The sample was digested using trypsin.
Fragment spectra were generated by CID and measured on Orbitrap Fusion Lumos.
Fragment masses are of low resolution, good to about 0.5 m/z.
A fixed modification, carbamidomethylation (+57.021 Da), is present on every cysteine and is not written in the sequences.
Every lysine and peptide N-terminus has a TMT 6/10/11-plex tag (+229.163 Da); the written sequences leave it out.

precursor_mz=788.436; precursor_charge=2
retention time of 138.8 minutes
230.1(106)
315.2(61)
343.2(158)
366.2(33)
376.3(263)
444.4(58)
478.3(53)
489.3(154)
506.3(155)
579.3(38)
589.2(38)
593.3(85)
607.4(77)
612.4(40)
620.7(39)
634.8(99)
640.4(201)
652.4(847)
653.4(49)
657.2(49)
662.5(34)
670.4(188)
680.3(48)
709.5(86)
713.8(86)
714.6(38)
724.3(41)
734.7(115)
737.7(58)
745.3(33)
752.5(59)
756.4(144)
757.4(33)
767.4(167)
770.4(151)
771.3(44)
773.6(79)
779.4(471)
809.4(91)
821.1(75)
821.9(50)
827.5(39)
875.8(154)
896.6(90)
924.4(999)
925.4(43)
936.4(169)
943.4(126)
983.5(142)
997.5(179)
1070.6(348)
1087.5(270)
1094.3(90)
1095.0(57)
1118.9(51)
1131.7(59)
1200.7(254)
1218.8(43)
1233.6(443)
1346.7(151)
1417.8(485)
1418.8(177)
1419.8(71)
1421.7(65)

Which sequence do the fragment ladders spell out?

The precursor at m/z 788.436, charge 2+, has a neutral mass of 1574.857 Da.

y series | from C-terminus | start H2O + H+ (19.018):
y1 376.3: +357.3 = K(+229.16)
y2 489.3: +113.0 = L/I
y3 652.4: +163.1 = Y
y4 767.4: +115.0 = D
y5 896.6: +129.2 = E
y6 983.5: +86.9 = S
y7 1070.6: +87.1 = S
y8 1233.6: +163.0 = Y
From the last y ion up to MH+: 342.3 = L/I with the terminal +229.16

Starting from a proton (1.007), the b series reads from the N-terminus:
b1 343.2: +342.2 = L/I with the terminal +229.16
b2 506.3: +163.1 = Y
b3 593.3: +87.0 = S
b4 680.3: +87.0 = S
b5 809.4: +129.1 = E
b6 924.4: +115.0 = D
b7 1087.5: +163.1 = Y
b8 1200.7: +113.2 = L/I
Last b ion to MH+ minus water: 357.2 = K(+229.16)

Match = LYSSEDYIK, mass (calc.) = 1574.860 Da. Note that the steps do not separate L from I.

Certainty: very high
Peaks accounted for:
m/z 376.3: y1
m/z 489.3: y2
m/z 652.4: y3
m/z 767.4: y4
m/z 896.6: y5
m/z 983.5: y6
m/z 1070.6: y7
m/z 1233.6: y8
m/z 343.2: b1
m/z 506.3: b2
m/z 593.3: b3
m/z 680.3: b4
m/z 809.4: b5
m/z 924.4: b6
m/z 1087.5: b7
m/z 1200.7: b8
m/z 662.5: b4-H2O
m/z 315.2: a1
m/z 478.3: a2
m/z 779.4: p-H2O²⁺
m/z 653.4: y3 isotope
m/z 925.4: b6 isotope